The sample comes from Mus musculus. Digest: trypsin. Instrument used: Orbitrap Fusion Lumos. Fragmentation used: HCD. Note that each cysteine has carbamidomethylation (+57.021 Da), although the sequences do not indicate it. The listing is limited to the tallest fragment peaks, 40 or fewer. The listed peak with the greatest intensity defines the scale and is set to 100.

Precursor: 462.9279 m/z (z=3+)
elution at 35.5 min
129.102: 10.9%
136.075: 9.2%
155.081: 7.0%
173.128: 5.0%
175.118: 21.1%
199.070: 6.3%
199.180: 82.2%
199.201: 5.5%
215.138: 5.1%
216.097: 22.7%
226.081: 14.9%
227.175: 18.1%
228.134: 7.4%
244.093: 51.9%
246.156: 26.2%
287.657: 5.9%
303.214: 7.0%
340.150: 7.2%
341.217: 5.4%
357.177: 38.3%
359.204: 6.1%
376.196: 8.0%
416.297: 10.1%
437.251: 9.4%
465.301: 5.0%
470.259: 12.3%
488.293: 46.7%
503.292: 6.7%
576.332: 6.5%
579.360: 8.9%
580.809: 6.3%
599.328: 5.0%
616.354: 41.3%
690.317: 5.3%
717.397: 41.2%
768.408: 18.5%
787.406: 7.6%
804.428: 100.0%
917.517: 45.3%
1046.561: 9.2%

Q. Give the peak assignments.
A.
y1+: 175.118
y2+: 246.156
y3+: 488.293
y4+: 616.354
y5+: 717.397
y5++: 359.204
y6+: 804.428
y7+: 917.517
y8+: 1046.561
y9++: 580.809
b2+: 227.175
b3+: 341.217
b4+: 470.259
y4-NH3+: 599.328
y6-NH3+: 787.406
a2+: 199.180
int(NE-CO): 216.097
int(NE-H2O): 226.081
int(IN): 228.134
int(NE): 244.093
int(INE): 357.177

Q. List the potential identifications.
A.
  LINELSTQK(+114.04)AR, probability 99%

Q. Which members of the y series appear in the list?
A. y1, y2, y3, y4, y5, y6, y7, y8 and y9.